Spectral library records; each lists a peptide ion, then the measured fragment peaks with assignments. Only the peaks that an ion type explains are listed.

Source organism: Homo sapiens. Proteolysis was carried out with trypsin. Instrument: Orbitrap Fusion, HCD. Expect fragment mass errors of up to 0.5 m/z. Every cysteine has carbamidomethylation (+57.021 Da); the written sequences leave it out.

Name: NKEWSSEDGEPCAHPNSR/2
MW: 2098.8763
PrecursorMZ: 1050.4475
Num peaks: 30
175.1 50 y1
226.2 54 b2-NH3
243.2 59 b2
354.2 76 b3-H2O
372.2 143 b3
473.3 424 y4
558.4 75 b4
610.3 139 y5
681.4 75 y6
728.3 999 y13 2+
929.5 102 y16 2+
938.5 365 y8
939.4 201 y8 isotope
976.3 78 b8
977.4 52 b8 isotope
993.6 57 y17 2+
1041.7 158 prec-H2O 2+
1124.6 250 y10
1125.5 93 y10 isotope
1162.5 84 b10
1163.5 76 b10 isotope
1239.5 103 y11
1240.5 51 y11 isotope
1455.6 101 y13
1456.5 59 y13 isotope
1542.6 151 y14
1543.6 93 y14 isotope
1627.6 56 b14
1728.8 68 y15
1729.8 55 y15 isotope
ID confidence: 99%

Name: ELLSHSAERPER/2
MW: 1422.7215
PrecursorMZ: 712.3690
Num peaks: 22
175.1 164 y1
215.2 75 a2
225.2 57 b2-H2O
243.1 66 b2
384.3 48 y3-NH3
401.4 122 y3
491.4 124 y8 2+
557.5 70 y4
625.6 115 b11 2+
648.1 193 y11 2+
668.5 53 y5-H2O
703.7 999 prec-H2O 2+
740.4 51 y6-NH3
827.5 83 y7-NH3
828.3 44 y7-NH3 isotope
844.4 71 y7
867.6 52 b8
1023.5 58 b9
1051.6 56 y9-NH3
1068.6 42 y9
1249.7 145 b11
1250.6 63 b11 isotope
ID confidence: 99%